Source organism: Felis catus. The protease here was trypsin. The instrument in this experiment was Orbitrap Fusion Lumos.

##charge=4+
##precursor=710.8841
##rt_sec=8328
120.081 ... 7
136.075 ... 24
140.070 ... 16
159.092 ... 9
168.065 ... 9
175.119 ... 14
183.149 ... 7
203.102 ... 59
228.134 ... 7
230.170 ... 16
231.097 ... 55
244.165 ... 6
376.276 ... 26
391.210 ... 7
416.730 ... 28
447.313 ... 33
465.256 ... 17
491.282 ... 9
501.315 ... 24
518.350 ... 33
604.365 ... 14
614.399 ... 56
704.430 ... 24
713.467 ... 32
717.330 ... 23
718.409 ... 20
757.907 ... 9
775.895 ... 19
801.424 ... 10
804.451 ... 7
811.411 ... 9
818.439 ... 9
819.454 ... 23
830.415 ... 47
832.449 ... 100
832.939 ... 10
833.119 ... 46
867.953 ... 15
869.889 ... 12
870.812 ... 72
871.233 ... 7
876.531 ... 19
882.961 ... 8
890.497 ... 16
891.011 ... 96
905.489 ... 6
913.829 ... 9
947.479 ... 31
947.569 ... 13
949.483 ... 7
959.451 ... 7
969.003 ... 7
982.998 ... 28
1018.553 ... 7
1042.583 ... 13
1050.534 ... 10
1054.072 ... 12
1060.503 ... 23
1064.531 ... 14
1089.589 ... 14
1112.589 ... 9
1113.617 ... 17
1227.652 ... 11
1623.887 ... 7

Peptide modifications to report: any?
Yes, it carries a TMT 6/10/11-plex tag on K11.

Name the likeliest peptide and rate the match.
TEISFRPNDPK(tmt)SYEAYVLNIVR
Probability correct: 0.99

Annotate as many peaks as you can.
{"120.081": "Imm-F", "136.075": "Imm-Y", "175.119": "y1", "203.102": "a2", "228.134": "LN internal", "230.170": "cleaved tag", "231.097": "b2", "391.210": "SFR internal", "501.315": "y4", "614.399": "y5", "713.467": "y6", "757.907": "b11^2+", "801.424": "b12^2+", "833.119": "y19^3+", "870.812": "y20^3+", "876.531": "y7", "882.961": "b13^2+", "891.011": "y13^2+", "905.489": "PK(tmt)SYEA internal", "913.829": "y21^3+", "947.479": "b14^2+", "947.569": "y8", "982.998": "b15^2+", "1054.072": "y16^2+", "1060.503": "b9", "1064.531": "b16^2+"}

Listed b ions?
b2, b9, b11, b12, b13, b14, b15 and b16.

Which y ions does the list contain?
y1, y4, y5, y6, y7, y8, y13, y16, y19, y20 and y21.

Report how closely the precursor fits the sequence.
Since the calculated m/z is 710.8841, the error works out to +0.1 ppm.